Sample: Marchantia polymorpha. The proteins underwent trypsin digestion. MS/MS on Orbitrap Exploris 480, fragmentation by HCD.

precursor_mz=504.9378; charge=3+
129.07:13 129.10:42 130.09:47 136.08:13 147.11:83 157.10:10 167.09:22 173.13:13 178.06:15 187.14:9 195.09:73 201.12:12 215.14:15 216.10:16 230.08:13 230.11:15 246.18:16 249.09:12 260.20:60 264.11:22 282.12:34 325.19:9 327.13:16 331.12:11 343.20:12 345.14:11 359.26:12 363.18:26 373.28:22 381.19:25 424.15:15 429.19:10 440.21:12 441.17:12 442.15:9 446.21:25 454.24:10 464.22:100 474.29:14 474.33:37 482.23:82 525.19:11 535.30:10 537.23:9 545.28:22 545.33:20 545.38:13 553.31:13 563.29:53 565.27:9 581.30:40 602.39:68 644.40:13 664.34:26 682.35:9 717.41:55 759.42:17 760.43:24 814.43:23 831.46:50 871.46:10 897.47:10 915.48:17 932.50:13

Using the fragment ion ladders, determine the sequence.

Neutral precursor mass: 1511.792 Da, from m/z 504.9378 at charge 3+.

y ladder, starting at 19.018 for water plus a proton, read from the C-terminus:
y1 147.11: +128.09 = K
y2 260.20: +113.09 = L/I
y3 373.28: +113.08 = L/I
y4 474.33: +101.05 = T
y(n) 602.39: +128.06 = a mass that would fit Q, or A + G
y(n) 717.41: +115.02 = D
y(n) 831.46: +114.05 = N
y(n) 932.50: +101.04 = T
From: last y ion; to: whole peptide (MH+); difference: 580.30 = a gap of unknown composition

b fragments, read from the N-terminus, starting with one proton (1.007):
b2 195.09: +194.08 = a mass that would fit G + H
b3 282.12: +87.03 = S
b4 381.19: +99.07 = V
b5 482.23: +101.04 = T
b6 581.30: +99.07 = V
b7 682.35: +101.05 = T

Sequence with mass gaps: <194.08>SVTVTND<128.06>TLLK. Read L as L or I.

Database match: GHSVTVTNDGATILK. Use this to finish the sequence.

GH weighs 194.080, for the gap of 194.08.
GA weighs 128.059, for the gap of 128.06.
Peptide mass: 1511.794 Da (calculated).

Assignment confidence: firm
Peak annotations:
b5-H2O: 464.22
y1: 147.11
b5: 482.23
b2: 195.09
y6: 602.39
y2: 260.20
y7: 717.41
b6-H2O: 563.29
y8: 831.46
y1-NH3: 130.09
y1-H2O: 129.10
b6: 581.30
y4: 474.33
b3: 282.12
b4-H2O: 363.18
b7-H2O: 664.34
b4: 381.19
y8-NH3: 814.43
b3-H2O: 264.11
a2: 167.09
y3: 373.28
y9-NH3: 915.48
TN internal: 216.10
TI internal: 215.14
GAT internal: 230.11
GA internal: 129.07
a6: 553.31
y9: 932.50
ND internal: 230.08
VT-CO internal: 173.13
GATI internal: 343.20
VT internal: 201.12
TND internal: 331.12
DGAT internal: 345.14
a5: 454.24
b7: 682.35
y3²⁺: 187.14